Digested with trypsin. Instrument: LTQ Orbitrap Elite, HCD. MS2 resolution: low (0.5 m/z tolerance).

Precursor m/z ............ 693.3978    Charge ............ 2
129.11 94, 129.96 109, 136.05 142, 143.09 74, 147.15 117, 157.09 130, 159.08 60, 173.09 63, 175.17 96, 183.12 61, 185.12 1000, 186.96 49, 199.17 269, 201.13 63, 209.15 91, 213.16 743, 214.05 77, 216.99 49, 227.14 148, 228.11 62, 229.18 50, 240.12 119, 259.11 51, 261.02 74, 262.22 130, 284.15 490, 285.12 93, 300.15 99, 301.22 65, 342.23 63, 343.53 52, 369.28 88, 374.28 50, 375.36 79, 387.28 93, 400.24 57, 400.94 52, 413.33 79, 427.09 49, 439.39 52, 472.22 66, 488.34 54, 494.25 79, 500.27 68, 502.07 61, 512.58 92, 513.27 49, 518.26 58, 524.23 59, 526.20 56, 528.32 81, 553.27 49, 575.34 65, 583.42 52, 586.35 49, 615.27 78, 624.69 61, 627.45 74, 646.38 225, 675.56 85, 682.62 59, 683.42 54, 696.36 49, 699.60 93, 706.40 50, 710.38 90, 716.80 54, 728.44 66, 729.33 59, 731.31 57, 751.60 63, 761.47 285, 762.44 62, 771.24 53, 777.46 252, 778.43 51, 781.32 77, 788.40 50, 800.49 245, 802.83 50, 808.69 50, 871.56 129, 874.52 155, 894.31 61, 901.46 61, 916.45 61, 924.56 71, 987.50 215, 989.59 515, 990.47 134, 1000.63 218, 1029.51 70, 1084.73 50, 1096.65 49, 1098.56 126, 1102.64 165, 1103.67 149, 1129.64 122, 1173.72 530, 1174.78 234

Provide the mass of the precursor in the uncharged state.
(m/z − 1.00728) × 2 = 1384.781 Da.

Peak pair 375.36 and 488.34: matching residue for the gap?
Spacing 112.98 -> leucine or isoleucine (L/I), residue mass 113.08.

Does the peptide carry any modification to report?
Negative.

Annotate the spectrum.
y1-H2O+ 129.11 | y1+ 147.15 | a2+ 185.12 | b2+ 213.16 | y2+ 262.22 | b3+ 284.15 | a4+ 369.28 | y3+ 375.36 | y4+ 488.34 | b5-H2O+ 494.25 | y6+ 646.38 | y7+ 761.47 | y7+ isotope 762.44 | y8+ 874.52 | y9+ 989.59 | y9+ isotope 990.47 | a11+ 1096.65 | y10+ 1102.64 | y11+ 1173.72 | y11+ isotope 1174.78

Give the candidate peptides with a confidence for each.
LVAIDLDGTLLDK - 99%

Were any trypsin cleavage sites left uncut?
There are none.